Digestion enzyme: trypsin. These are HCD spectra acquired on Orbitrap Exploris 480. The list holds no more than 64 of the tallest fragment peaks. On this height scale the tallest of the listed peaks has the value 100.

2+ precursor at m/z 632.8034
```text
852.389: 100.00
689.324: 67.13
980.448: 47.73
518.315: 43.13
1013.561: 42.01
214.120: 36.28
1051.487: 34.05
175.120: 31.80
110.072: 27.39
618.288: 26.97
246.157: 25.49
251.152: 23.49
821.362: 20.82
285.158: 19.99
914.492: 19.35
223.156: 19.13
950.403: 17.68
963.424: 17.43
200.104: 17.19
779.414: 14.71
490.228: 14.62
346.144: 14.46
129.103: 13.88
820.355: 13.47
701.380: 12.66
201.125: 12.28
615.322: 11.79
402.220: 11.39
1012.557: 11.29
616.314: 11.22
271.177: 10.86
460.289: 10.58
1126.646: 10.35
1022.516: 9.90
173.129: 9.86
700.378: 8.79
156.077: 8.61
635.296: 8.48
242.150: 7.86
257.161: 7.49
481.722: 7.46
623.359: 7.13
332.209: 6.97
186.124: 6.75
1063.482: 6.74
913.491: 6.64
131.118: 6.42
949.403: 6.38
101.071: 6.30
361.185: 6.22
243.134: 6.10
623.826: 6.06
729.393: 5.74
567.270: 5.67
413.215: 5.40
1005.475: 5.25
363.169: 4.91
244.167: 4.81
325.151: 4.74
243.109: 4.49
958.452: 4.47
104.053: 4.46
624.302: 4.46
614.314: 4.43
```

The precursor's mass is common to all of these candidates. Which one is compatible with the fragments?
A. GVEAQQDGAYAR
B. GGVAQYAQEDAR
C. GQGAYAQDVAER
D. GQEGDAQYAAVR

Option B.

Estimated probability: 0.99
Interpreted peaks: {"y7": 852.389, "y6": 689.324, "y8": 980.448, "b3": 214.120, "y9": 1051.487, "y1": 175.120, "y5": 618.288, "y2": 246.157, "b4": 285.158, "y8-NH3": 963.424, "internal AQ": 200.104, "y4": 490.228, "a4": 257.161, "y8-H2O 2+": 481.722, "a3": 186.124, "Q immonium": 101.071, "y3": 361.185, "y10-NH3 2+": 567.270, "b5": 413.215, "internal AQY": 363.169}